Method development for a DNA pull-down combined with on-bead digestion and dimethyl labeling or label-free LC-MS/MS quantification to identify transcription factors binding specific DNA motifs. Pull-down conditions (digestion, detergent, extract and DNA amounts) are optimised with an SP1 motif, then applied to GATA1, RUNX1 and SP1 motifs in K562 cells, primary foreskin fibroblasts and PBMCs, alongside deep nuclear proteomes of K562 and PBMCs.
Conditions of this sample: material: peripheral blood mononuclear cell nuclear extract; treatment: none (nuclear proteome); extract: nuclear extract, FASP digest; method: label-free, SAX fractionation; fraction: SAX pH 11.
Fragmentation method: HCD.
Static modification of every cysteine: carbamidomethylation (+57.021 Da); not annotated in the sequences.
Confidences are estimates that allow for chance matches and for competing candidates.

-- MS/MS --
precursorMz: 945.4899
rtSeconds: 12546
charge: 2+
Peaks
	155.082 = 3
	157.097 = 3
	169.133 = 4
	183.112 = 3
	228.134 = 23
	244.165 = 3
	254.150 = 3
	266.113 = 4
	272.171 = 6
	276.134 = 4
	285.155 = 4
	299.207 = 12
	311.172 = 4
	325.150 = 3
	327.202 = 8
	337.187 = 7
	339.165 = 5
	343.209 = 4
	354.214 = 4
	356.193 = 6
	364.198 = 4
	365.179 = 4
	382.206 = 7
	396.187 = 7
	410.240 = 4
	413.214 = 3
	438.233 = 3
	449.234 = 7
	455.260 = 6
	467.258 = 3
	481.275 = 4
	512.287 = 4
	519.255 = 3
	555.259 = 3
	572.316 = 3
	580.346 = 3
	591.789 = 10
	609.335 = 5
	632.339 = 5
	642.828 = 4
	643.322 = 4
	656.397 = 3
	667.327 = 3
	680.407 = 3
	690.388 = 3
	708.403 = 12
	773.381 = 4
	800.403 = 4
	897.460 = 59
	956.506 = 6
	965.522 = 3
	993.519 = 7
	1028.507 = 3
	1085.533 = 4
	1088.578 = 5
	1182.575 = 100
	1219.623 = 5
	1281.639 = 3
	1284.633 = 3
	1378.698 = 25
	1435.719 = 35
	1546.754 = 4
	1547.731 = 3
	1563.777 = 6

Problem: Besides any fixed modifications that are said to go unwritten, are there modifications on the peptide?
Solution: No reportable modification.

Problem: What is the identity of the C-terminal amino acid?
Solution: R = arginine.

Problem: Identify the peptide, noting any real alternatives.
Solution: VGAVQGPVPGMPPMTQAPR
Estimated confidence: 0.99
Other candidates: -

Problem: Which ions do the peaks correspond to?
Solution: 272.171 -> y(2), 343.209 -> y(3), 572.316 -> y(5), 800.403 -> y(7), 897.460 -> y(8), 1028.507 -> y(9), 1182.575 -> y(11), 591.789 -> y(11) 2+, 1281.639 -> y(12), 1378.698 -> y(13), 1435.719 -> y(14), 1563.777 -> y(15), 157.097 -> b(2), 228.134 -> b(3), 327.202 -> b(4), 455.260 -> b(5), 512.287 -> b(6), 609.335 -> b(7), 708.403 -> b(8), 993.519 -> b(11), 1546.754 -> y(15)-NH3, 773.381 -> y(15)-H2O 2+, 438.233 -> b(5)-NH3, 690.388 -> b(8)-H2O, 299.207 -> a(4), 680.407 -> a(8), 965.522 -> a(11), 155.082 -> int(GP), 254.150 -> int(GPV), 285.155 -> int(VQG), 356.193 -> int(GAVQ), 382.206 -> int(VQGP), 555.259 -> int(PPMTQ)

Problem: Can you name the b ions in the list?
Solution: b2, b3, b4, b5, b6, b7, b8 and b11.

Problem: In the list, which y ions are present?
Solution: y2, y3, y5, y7, y8, y9, y11, y12, y13, y14 and y15.

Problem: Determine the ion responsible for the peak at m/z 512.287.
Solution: m/z 512.287 is due to b(6), that is, the first 6 residues (VGAVQG), charge 1+.